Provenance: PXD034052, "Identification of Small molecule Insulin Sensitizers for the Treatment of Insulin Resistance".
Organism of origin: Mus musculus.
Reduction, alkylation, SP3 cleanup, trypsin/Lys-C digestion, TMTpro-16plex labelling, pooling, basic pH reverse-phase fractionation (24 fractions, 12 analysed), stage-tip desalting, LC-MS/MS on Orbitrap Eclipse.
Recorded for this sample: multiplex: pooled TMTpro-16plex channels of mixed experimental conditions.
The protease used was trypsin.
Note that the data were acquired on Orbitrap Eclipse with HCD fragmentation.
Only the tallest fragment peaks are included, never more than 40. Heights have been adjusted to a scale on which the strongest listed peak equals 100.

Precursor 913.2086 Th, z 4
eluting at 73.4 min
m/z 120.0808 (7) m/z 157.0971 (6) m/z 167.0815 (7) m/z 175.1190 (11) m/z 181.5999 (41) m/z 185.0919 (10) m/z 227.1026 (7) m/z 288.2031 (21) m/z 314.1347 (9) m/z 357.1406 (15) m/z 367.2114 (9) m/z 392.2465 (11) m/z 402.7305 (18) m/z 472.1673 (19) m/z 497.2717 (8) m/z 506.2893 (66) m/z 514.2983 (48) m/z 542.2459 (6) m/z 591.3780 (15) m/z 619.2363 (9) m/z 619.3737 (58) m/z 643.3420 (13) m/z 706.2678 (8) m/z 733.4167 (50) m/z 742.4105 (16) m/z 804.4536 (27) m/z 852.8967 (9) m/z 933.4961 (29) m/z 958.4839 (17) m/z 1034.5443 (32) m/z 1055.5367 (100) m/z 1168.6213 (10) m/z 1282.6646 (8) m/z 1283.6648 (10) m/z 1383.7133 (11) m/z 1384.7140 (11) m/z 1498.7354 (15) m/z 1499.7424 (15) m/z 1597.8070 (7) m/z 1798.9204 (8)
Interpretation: (tmtpro)-SGGINAETPSGDDFSLSLVDTNLPSEVEPELR [confident, 99%]
PTMs: a TMTpro tag on the N-terminus; Formula: C150[13C]7H250N38[15N]2O59; Monoisotopic mass: 3648.7967 Da; Explained intensity: 89%; Bond coverage: 19 of 31; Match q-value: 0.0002; Observed mass: 3648.805 Da; Residues whose order the peaks leave open: P9-L18, S25-E26, P29-E30
Marked peaks: 1055.54 is y9+ | 506.29 is b3+ | 619.37 is b4+ | 733.42 is b5+ | 514.30 is y4+ | 1034.54 is b8+ | 933.50 is b7+ | 804.45 is b6+ | 288.20 is y2+ | 472.17 is internal PSGDD | 958.48 is y8+ | 742.41 is y6+ | 1499.74 is y13+ M+1 | 357.14 is internal PSGD | 591.38 is a4+ | 1498.74 is y13+ | 643.34 is y5+ | 392.25 is b1+ | 1384.71 is y12+ M+1 | 1383.71 is y12+ | 175.12 is y1+ | 1168.62 is y10+ | 1283.66 is y11+ M+1 | 185.09 is internal PS | 314.13 is internal PSE | 619.24 is internal PSGDDF | 497.27 is y4-NH3+ | 1282.66 is y11+ | 1597.81 is y14+ | 120.08 is Imm-F | 227.10 is internal EP | 167.08 is internal PS-H2O | 157.10 is internal PS-CO | 542.25 is internal PSEVE